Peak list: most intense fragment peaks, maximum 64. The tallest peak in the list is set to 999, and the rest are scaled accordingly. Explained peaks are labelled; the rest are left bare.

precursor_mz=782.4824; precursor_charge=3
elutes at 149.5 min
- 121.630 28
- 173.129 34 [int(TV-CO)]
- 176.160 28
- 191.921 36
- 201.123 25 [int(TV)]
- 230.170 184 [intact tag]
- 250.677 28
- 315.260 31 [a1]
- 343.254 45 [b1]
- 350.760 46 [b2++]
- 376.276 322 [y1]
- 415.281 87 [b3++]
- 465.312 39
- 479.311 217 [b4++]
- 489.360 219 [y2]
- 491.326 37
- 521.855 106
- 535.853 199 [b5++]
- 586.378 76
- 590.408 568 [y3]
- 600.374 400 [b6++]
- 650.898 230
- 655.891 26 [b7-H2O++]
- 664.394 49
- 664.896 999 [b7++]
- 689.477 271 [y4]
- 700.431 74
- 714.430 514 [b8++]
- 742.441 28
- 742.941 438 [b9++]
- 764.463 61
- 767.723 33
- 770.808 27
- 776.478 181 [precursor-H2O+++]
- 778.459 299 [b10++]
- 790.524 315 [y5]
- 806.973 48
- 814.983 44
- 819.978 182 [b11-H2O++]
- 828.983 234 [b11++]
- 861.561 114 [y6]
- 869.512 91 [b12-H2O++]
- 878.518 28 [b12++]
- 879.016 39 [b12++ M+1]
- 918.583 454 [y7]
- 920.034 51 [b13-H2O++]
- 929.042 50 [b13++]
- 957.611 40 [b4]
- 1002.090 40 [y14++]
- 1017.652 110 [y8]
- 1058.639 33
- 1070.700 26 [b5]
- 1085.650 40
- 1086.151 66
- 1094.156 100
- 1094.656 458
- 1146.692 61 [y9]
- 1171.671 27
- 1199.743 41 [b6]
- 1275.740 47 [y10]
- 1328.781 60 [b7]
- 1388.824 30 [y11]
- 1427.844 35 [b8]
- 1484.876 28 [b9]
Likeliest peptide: (tmt)-IK(tmt)EQLEEVGATVTLK(tmt), probability 99%
PTMs: a TMT 6/10/11-plex tag on the N-terminus, a TMT 6/10/11-plex tag on K2 and a TMT 6/10/11-plex tag on K15
Calculated monoisotopic mass: 2344.4186 Da
Precursor mass error: +2.9 ppm
Share of listed intensity explained: 81%
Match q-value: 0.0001
Order not shown by the fragments: none

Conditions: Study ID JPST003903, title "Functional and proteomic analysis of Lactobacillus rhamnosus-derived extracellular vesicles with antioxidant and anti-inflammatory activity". Taxon: Lacticaseibacillus rhamnosus. Vesicles lysed in 8 M urea, reduced with DTT, alkylated with iodoacetamide, trypsin digested, C18 desalted, TMT 6-plex labelled and pooled; nano-LC on PepMap C18 50 cm, 180 min gradient, Orbitrap Exploris 480. The sample: strain: BS-Pro-8 (KCTC 15876BP); material: bacterial vesicles (extracellular vesicles and cell-derived vesicles, pooled); method: TMT 6-plex, nano-LC C18, Orbitrap Exploris 480; tmt channels: extracellular vesicles and cell-derived vesicles. Protease: trypsin. Acquired with HCD fragmentation.